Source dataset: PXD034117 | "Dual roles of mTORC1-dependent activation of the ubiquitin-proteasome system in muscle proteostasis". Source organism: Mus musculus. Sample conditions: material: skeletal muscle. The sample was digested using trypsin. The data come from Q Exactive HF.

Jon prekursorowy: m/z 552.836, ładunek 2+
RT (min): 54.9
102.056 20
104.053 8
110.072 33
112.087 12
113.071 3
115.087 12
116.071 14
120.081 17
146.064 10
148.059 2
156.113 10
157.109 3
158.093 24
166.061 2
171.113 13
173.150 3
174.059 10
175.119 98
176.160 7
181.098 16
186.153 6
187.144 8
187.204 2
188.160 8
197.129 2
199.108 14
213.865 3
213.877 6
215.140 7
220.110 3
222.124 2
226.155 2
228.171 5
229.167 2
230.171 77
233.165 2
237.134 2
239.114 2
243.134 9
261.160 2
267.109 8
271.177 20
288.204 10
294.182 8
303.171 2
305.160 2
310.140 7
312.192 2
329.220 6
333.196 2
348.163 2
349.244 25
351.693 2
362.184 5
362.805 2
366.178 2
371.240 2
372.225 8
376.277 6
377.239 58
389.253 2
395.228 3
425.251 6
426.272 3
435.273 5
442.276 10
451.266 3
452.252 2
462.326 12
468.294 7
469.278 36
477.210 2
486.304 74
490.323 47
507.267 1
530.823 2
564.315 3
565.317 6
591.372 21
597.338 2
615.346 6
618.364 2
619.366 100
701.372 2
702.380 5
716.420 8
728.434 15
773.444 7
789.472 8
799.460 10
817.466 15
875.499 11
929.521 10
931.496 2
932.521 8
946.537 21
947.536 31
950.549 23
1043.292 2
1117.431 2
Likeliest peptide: (+229.16)-FLEPTLR
Confidence: 99%
Modified residues: a TMT 6/10/11-plex tag on the N-terminus
Bonds covered: 6 of 6
Species: Mus musculus
Measured neutral mass: 1103.657 Da
Explained peaks: [(175.119, "y1"), (288.204, "y2"), (389.253, "y3"), (486.304, "y4"), (615.346, "y5"), (728.434, "y6"), (377.239, "b1"), (490.323, "b2"), (619.366, "b3"), (716.420, "b4"), (817.466, "b5"), (157.109, "y1-H2O"), (158.093, "y1-NH3"), (271.177, "y2-NH3"), (371.240, "y3-H2O"), (372.225, "y3-NH3"), (468.294, "y4-H2O"), (469.278, "y4-NH3"), (597.338, "y5-H2O"), (799.460, "b5-H2O"), (349.244, "a1"), (462.326, "a2"), (591.372, "a3"), (789.472, "a5"), (171.113, "internal-PT-CO"), (181.098, "internal-PT-H2O"), (187.144, "internal-TL-CO"), (197.129, "internal-TL-H2O"), (199.108, "internal-PT"), (215.140, "internal-TL"), (243.134, "internal-LE"), (294.182, "internal-PTL-H2O"), (312.192, "internal-PTL"), (102.056, "imm. E"), (112.087, "imm. R-NH3"), (120.081, "imm. F"), (230.171, "intact tag")]